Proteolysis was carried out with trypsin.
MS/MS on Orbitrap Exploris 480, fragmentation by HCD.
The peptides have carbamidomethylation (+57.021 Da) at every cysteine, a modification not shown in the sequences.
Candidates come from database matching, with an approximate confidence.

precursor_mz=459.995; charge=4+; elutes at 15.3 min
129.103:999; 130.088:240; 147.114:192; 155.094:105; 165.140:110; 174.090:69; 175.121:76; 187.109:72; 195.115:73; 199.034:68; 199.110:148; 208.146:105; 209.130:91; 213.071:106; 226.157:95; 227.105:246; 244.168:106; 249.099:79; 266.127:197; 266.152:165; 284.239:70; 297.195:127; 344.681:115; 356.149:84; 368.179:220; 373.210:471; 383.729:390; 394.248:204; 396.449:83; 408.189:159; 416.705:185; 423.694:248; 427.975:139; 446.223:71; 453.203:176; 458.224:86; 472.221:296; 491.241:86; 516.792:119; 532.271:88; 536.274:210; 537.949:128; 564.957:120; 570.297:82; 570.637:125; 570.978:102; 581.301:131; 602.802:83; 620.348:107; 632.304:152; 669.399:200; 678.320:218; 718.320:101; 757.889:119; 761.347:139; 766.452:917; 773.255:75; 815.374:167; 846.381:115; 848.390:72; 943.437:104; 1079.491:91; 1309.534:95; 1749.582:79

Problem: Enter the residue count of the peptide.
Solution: It contains 16 residues.

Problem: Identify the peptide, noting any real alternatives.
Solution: KPPEEPQHQPPAKPEK
ID confidence: very strong, 99%

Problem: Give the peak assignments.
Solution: y1-H2O = 129.103, y1-NH3 = 130.088, y1 = 147.114, y3^2 = 187.109, b2-H2O = 208.146, b2-NH3 = 209.130, b2 = 226.157, int(PPA) = 266.152, int(PAK) = 297.195, int(PEE) = 356.149, y3 = 373.210, y7^2 = 383.729, int(PPAK) = 394.248, y15^4 = 427.975, int(PPEE) = 453.203, int(PQHQ) = 491.241, b9^2 = 536.274, y14^3 = 537.949, y15^3 = 570.297, b5 = 581.301, int(PPAKPE) = 620.348, y6 = 669.399, int(PEEPQH) = 718.320, y13^2 = 757.889, y7 = 766.452